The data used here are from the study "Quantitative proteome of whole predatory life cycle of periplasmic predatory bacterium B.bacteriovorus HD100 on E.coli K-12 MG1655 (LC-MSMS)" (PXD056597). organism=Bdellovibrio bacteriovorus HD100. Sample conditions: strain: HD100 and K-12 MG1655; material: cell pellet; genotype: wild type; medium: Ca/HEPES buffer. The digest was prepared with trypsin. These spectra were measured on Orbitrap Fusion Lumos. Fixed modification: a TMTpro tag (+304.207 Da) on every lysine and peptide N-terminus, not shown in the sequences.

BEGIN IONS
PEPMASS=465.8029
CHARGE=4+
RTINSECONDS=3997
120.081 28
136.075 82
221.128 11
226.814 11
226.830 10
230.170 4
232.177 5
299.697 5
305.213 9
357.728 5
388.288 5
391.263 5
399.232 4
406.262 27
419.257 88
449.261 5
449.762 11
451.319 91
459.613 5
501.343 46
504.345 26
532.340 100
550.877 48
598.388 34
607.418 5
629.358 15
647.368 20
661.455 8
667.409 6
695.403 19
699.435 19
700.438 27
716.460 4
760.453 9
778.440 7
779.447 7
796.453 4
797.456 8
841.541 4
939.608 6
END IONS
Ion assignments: 532.340 a3, 451.319 y1, 550.877 y7++, 501.343 y6++, 406.262 b1, 647.368 b4, 629.358 b4-H2O, 760.453 b5, 305.213 whole tag, 661.455 y3, 607.418 y8++
Peptide call: TPGSIVAIRPIK
Confidence: 99%
Runners-up: -
Mods: only the fixed ones; Calculated mass: 1859.1853 Da; Mass error: -1.5 ppm; Backbone bonds with an ion: 6 of 11; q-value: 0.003; Protein match: Cell shape-determining protein MreB (mreB, Q6MR84); Position in protein: 84-95; Organism: Bdellovibrio bacteriovorus; Residues whose order the peaks leave open: P2-S4, A7-R9, P10-I11